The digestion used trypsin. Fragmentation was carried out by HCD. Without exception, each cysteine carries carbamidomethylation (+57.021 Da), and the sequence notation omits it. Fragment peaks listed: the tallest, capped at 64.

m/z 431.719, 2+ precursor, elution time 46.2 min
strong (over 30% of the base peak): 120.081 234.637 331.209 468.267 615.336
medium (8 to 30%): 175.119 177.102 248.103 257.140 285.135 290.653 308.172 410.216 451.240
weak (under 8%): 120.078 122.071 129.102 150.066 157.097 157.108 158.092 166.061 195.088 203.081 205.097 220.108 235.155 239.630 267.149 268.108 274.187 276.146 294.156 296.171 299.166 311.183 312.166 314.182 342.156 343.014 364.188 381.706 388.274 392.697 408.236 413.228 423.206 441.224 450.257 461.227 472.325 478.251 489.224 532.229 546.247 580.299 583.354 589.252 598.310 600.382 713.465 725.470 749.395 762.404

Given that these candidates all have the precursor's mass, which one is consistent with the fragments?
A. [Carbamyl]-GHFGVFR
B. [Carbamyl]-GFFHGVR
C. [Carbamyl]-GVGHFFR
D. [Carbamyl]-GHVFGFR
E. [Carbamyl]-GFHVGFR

Final answer: B, [Carbamyl]-GFFHGVR.

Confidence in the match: 0.99
Annotated peaks: 120.081 [imm(F)] | 129.102 [GV-CO internal] | 157.097 [GV internal] | 157.108 [y1-H2O] | 158.092 [y1-NH3] | 175.119 [y1] | 195.088 [HG internal] | 220.108 [a2] | 234.637 [y4^2] | 248.103 [b2] | 257.140 [FH-CO internal] | 274.187 [y2] | 285.135 [FH internal] | 294.156 [HGV internal] | 308.172 [y5^2] | 314.182 [y3-NH3] | 331.209 [y3] | 342.156 [FHG internal] | 381.706 [y6^2] | 423.206 [prec-NH3^2] | 441.224 [FHGV internal] | 450.257 [y4-H2O] | 451.240 [y4-NH3] | 468.267 [y4] | 489.224 [FFHG internal] | 532.229 [b4] | 589.252 [b5] | 598.310 [y5-NH3] | 615.336 [y5] | 762.404 [y6]